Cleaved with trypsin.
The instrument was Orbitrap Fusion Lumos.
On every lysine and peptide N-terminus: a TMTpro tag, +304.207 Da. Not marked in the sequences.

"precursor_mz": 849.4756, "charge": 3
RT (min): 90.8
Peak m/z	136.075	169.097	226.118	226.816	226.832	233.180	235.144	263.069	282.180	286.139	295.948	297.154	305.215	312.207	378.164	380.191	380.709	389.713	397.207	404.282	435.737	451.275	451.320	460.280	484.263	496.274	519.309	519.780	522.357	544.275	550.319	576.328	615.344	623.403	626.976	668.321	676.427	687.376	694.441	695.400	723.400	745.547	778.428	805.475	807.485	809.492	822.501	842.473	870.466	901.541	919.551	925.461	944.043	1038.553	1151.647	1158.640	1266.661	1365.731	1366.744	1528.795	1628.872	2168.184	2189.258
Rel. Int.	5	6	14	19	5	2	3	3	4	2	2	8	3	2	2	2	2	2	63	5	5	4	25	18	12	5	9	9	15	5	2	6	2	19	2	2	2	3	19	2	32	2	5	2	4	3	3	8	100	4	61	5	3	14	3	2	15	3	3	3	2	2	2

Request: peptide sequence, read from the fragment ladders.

The precursor m/z of 849.4756 at charge 3+ translates to a neutral mass of 2545.405 Da.

Starting from water plus a proton (19.018), the y series reads from the C-terminus:
y1 451.320: +432.302 = K(+304.21)
y2 522.357: +71.037 = A
y3 623.403: +101.046 = T
y4 694.441: +71.038 = A
y5 822.501: +128.060 = Q
y6 919.551: +97.050 = P
From the final y ion to the whole peptide (MH+): 1626.86 = a stretch of undetermined residues

Series: b; read from: N-terminus; start: a proton (1.007):
b1 404.282: +403.275 = V with the terminal +304.21
b2 519.309: +115.027 = D
b3 576.328: +57.019 = G
b4 723.400: +147.072 = F
b5 870.466: +147.066 = F
b7 1038.553: +168.087 = a gap that could be A + P
b8 1151.647: +113.094 = L/I
b9 1266.661: +115.014 = D
b10 1365.731: +99.070 = V
b11 1528.795: +163.064 = Y

Across the two ladders, b 1528.795 to the complement of y 919.551: 99.07 = V

Combined: VDGFF[gap 168.087]LDVYVPQATAK. These steps give only the mass of each gap. L = Leu or Ile.

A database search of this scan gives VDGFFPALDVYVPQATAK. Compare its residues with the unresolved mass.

PA accounts for the 168.087 gap (calc. 168.090).
The whole peptide comes to 2545.408 Da, against 2545.405 measured.

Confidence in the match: firm, 99%
Annotation:
136.075	Imm-Y
169.097	int PA
226.118	int PQ
282.180	int PAL
297.154	int PQA
305.215	tag ion
312.207	y3++
378.164	int DVY
397.207	int PALD
404.282	b1
451.275	y6-H2O++
451.320	y1
460.280	y6++
496.274	int PALDV
519.309	b2
522.357	y2
576.328	b3
623.403	y3
676.427	y4-H2O
694.441	y4
695.400	a4
723.400	b4
805.475	y5-NH3
822.501	y5
842.473	a5
870.466	b5
901.541	y6-H2O
919.551	y6
1038.553	b7
1151.647	b8
1266.661	b9
1365.731	b10
1366.744	b10 M+1
1528.795	b11